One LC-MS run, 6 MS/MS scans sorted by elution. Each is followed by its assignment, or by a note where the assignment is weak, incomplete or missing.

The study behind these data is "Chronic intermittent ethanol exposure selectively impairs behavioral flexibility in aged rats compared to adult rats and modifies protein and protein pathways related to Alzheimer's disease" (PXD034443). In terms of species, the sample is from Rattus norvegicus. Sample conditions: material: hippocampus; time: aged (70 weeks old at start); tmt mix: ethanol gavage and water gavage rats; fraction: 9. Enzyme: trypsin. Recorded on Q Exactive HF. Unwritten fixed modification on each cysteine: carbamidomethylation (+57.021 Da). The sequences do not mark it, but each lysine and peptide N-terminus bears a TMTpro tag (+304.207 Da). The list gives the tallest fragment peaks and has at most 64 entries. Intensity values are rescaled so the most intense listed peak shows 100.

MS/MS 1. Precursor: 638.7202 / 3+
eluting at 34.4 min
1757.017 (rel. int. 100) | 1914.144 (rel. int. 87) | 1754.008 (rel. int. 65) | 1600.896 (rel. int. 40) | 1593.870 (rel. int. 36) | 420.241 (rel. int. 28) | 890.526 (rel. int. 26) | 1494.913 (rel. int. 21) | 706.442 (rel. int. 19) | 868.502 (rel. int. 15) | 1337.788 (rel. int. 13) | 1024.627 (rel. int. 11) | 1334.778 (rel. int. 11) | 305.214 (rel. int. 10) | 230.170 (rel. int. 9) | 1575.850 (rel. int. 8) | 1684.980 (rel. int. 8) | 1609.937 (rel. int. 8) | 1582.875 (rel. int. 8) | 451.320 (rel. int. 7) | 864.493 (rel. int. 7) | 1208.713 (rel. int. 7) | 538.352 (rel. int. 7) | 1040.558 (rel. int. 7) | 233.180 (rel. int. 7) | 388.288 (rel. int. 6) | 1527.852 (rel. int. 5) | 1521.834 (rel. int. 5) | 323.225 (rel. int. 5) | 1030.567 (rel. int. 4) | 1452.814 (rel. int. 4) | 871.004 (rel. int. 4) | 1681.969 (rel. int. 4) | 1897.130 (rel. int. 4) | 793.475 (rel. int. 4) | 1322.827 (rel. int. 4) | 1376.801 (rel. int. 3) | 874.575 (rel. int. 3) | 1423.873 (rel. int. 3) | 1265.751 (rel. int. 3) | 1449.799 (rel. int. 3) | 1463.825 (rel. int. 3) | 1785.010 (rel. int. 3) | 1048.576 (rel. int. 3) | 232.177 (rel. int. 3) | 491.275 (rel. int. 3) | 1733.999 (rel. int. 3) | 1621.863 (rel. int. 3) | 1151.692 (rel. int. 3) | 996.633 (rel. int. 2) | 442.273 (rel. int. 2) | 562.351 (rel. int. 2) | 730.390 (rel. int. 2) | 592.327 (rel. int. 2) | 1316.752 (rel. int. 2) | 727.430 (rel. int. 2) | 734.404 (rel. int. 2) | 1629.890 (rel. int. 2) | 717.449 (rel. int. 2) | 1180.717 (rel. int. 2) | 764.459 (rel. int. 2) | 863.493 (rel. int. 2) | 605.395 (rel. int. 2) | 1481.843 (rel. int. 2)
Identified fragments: [(451.320, "y1 +K"), (538.352, "y2 +S"), (706.442, "y4 +PA"), (793.475, "y5 +S"), (890.526, "y6 +P"), (1322.827, "y7 +K"), (1423.873, "y8 +T"), (1494.913, "y9 +A"), (420.241, "b1 +N[Deamidated]"), (491.275, "b2 +A"), (592.327, "b3 +T"), (1024.627, "b4 +K"), (1208.713, "b6 +PS"), (1376.801, "b8 +PA"), (1463.825, "b9 +S"), (996.633, "a4"), (1180.717, "a6"), (1914.144, "p"), (605.395, "internal ATK"), (305.214, "tag ion")]
Top hit: N[Deamidated]ATKPSPASK
Assignment confidence: 99%
Not ruled out: none
Modified residues: deamidation on N1
Theoretical neutral mass: 1913.1404 Da
Share of listed intensity explained: 37%
Order not fixed by the main ion series: P7-A8

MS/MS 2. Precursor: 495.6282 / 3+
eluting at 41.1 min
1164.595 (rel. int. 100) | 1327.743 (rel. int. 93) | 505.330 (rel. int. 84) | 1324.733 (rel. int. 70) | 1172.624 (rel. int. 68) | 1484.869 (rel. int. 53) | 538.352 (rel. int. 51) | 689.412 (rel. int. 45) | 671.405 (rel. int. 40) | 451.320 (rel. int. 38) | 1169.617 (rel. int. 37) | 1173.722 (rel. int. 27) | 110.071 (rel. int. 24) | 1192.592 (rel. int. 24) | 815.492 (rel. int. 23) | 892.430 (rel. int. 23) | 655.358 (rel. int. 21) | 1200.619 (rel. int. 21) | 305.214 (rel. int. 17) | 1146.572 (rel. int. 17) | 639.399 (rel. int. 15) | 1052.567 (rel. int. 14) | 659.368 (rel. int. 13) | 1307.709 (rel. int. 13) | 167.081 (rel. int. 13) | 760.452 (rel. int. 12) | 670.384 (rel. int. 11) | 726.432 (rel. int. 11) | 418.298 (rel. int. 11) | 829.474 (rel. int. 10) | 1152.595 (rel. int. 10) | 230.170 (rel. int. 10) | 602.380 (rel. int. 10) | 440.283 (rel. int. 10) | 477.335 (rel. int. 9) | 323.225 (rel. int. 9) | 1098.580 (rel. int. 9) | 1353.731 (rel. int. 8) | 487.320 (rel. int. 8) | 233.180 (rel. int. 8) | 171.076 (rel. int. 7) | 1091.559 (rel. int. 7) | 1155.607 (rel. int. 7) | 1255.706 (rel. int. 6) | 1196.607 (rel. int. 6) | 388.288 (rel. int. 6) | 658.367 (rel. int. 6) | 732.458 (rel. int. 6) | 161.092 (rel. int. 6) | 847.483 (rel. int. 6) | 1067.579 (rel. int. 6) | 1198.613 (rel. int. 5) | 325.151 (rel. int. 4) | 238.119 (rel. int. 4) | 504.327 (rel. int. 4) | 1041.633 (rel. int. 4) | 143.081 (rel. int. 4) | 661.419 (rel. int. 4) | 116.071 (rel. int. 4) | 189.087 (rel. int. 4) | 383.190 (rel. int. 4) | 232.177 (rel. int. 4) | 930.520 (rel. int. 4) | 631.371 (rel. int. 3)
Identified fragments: no ion series assigned
Top hit: no reliable match

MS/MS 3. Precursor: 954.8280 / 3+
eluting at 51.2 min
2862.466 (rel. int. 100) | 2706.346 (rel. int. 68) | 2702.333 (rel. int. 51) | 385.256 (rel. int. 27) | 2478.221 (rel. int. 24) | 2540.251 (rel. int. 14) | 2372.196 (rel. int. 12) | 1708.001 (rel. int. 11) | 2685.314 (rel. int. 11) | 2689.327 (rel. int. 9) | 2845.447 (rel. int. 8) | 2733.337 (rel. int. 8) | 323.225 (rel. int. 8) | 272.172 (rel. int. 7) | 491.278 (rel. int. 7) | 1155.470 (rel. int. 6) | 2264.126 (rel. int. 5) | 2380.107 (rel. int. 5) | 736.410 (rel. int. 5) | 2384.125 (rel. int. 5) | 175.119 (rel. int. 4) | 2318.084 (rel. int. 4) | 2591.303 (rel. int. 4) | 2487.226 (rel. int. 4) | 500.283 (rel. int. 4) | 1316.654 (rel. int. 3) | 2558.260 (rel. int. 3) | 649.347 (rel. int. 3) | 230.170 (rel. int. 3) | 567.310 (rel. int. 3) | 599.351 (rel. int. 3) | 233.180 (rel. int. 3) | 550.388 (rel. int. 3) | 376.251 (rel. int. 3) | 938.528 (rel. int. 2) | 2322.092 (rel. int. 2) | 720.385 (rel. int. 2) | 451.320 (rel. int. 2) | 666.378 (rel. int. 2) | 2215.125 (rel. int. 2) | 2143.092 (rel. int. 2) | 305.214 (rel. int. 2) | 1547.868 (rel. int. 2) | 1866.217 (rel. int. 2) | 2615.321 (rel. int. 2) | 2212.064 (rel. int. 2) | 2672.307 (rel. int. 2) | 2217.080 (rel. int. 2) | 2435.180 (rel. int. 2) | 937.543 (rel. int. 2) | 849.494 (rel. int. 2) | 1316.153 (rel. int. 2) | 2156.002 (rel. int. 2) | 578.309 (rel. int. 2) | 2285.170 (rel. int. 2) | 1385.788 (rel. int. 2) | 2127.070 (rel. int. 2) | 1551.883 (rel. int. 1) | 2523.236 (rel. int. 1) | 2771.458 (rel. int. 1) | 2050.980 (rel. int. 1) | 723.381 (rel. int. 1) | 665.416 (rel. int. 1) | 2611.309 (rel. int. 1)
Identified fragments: no ion series assigned
Top hit: none found

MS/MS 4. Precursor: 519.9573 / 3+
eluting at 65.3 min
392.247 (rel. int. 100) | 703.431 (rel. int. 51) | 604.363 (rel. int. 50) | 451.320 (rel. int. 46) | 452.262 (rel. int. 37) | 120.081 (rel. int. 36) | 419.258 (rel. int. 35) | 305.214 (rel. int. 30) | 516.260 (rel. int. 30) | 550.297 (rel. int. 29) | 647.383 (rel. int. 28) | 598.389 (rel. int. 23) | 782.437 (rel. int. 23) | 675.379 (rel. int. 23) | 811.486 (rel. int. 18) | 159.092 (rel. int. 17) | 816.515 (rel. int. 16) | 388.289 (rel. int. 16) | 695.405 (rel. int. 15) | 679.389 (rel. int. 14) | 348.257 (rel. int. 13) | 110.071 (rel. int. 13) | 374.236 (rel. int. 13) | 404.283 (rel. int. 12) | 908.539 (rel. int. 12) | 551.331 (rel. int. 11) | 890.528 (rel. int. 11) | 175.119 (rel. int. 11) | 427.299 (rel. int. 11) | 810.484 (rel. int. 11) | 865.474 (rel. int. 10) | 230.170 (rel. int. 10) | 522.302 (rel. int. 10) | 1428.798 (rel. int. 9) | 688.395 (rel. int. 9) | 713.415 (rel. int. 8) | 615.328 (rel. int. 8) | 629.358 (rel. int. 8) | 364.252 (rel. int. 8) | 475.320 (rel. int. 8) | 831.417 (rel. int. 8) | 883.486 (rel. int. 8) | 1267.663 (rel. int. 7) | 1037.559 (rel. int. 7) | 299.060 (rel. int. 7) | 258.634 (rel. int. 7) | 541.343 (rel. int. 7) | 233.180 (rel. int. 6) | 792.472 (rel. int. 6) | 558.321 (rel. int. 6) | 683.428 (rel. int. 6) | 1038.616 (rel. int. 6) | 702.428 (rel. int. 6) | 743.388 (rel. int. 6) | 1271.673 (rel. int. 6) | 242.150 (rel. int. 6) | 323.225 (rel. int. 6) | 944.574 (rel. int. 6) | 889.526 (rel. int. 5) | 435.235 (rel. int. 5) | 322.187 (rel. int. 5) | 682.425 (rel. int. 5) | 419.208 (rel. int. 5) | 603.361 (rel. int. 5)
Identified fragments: [(451.320, "y1 +K"), (598.389, "y2 +F"), (713.415, "y3 +D"), (782.437, "y4 +S[Dehydrated]"), (883.486, "y5 +T"), (392.247, "b1 +S"), (675.379, "b3 +PW"), (695.405, "y3-H2O"), (865.474, "y5-H2O"), (364.252, "a1"), (647.383, "a3"), (120.081, "imm(F)"), (159.092, "imm(W)"), (305.214, "tag ion")]
Top hit: SPWTS[Dehydrated]DFK
Assignment confidence: 45%
Not ruled out: SPWTSD[Dehydrated]FK (30%); SPWT[Dehydrated]SDFK (10%)
The site of the modification is ambiguous.

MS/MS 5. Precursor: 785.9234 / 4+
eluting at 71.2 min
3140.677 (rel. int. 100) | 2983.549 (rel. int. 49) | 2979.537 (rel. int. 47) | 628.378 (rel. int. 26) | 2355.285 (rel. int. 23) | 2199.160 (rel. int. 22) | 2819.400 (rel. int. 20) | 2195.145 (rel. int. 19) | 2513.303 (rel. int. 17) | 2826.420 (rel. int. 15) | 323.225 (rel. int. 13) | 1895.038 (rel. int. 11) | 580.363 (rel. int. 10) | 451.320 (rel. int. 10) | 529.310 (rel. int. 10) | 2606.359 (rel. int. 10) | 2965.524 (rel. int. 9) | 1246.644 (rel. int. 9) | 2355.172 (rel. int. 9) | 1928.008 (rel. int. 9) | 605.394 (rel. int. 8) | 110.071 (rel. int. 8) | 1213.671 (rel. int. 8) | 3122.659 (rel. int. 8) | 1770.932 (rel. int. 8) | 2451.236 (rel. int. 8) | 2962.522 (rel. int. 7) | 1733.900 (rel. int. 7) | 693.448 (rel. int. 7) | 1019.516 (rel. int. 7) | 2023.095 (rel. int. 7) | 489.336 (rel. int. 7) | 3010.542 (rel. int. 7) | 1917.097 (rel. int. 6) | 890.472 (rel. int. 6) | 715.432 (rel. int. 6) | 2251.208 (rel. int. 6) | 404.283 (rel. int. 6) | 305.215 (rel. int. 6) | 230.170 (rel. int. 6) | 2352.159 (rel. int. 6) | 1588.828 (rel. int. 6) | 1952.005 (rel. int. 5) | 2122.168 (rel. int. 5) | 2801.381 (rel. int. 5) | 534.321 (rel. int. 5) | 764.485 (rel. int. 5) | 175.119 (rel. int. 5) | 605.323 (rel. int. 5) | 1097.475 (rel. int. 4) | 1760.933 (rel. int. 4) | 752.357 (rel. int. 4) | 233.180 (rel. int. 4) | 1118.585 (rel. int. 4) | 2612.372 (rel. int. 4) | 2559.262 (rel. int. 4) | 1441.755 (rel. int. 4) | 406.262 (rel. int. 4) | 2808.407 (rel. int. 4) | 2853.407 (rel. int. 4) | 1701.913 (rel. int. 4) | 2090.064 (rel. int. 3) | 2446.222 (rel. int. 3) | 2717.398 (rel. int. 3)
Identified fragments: [(451.320, "y1 +K"), (1246.644, "y21-H2O^2+"), (3140.677, "p"), (305.215, "tag ion")]
Top hit: RAVVSIDQNLATSNAENLEDSASK
Assignment confidence: 20%
Not ruled out: ALLSHDSGSDHLAFVRAVAGWEEVLR at M+1 (5%); something else (75%)
More than one sequence is compatible with the scan.

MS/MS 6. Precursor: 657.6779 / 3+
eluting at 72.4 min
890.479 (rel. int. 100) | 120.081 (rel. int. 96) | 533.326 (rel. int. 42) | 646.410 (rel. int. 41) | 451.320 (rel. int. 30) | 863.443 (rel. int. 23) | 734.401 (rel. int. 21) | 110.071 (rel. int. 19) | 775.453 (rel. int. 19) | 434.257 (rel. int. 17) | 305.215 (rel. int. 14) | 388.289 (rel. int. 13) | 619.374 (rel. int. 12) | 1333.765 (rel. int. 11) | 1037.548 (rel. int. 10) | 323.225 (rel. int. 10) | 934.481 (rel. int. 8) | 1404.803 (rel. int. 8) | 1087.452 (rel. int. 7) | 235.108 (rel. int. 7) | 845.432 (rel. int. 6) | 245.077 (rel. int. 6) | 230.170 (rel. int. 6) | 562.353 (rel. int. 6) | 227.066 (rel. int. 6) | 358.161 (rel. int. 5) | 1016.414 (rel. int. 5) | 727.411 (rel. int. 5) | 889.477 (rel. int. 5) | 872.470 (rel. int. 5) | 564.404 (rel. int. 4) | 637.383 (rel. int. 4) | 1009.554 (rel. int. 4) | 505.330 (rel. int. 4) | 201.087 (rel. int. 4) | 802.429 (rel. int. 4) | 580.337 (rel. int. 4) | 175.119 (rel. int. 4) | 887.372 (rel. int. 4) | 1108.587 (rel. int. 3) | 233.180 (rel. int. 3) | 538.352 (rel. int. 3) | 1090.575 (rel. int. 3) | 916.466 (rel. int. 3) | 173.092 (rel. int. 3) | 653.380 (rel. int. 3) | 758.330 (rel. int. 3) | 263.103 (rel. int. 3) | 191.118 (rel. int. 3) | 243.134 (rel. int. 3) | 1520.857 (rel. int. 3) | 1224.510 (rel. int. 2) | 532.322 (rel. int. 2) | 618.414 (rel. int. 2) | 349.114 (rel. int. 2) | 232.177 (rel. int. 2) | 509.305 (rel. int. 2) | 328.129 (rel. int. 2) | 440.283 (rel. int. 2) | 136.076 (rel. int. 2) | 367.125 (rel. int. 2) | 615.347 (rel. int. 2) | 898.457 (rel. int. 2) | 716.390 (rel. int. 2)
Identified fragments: [(451.320, "y1 +K"), (562.353, "y2 +E[Dehydrated]"), (619.374, "y3 +G"), (734.401, "y4 +D"), (863.443, "y5 +E"), (934.481, "y6 +A"), (434.257, "b1 +E"), (533.326, "b2 +V"), (646.410, "b3 +L"), (775.453, "b4 +E"), (890.479, "b5 +D"), (1037.548, "b6 +F"), (1108.587, "b7 +A"), (716.390, "y4-H2O"), (845.432, "y5-H2O"), (916.466, "y6-H2O"), (872.470, "b5-H2O"), (1090.575, "b7-H2O"), (505.330, "a2"), (618.414, "a3"), (1009.554, "a6"), (173.092, "internal AE-CO"), (201.087, "internal AE"), (227.066, "internal ED-H2O"), (235.108, "internal DF-CO"), (243.134, "internal LE"), (245.077, "internal ED"), (263.103, "internal DF"), (358.161, "internal LED"), (120.081, "imm(F)"), (305.215, "tag ion")]
Top hit: EVLEDFAEDGE[Dehydrated]K
Assignment confidence: 60%
Not ruled out: EVLEDFAED[Dehydrated]GEK (30%)
The site of the modification is ambiguous.